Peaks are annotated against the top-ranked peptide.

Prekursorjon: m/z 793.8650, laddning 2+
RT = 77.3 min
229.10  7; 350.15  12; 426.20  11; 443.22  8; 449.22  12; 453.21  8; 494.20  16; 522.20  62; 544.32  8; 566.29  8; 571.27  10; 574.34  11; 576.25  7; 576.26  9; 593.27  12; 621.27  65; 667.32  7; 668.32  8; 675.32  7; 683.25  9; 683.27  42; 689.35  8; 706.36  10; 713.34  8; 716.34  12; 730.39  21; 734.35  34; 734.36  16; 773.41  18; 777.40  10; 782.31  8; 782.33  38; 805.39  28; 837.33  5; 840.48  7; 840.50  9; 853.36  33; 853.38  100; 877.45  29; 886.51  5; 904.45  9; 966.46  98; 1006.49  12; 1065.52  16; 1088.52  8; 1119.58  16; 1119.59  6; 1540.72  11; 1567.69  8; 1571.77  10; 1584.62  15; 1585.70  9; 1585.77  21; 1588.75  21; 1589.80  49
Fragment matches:
mz,ion
453.21,y3 +DYR
683.27,y5 +DD
782.33,y6 +V
853.38,y7 +A
966.46,y8 +L
1065.52,y9 +V
522.20,b4
621.27,b5 +V
734.35,b6 +L
805.39,b7 +A
904.45,b8 +V
716.34,b6-H2O
494.20,a4
350.15,YW internal
449.22,YWV internal
Likeliest peptide: GDYWVLAVDDDYR
Match probability: 99%
Modifications: none
Calculated mass: 1585.7049 Da
Mass error: +6.7 ppm
Intensity explained: 52%
Backbone bonds with an ion: 6 of 12

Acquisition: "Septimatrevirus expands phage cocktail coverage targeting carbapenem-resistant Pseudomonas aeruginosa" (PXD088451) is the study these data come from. Digestion of the proteins employed trypsin. Measurements were performed with timsTOF HT as the instrument.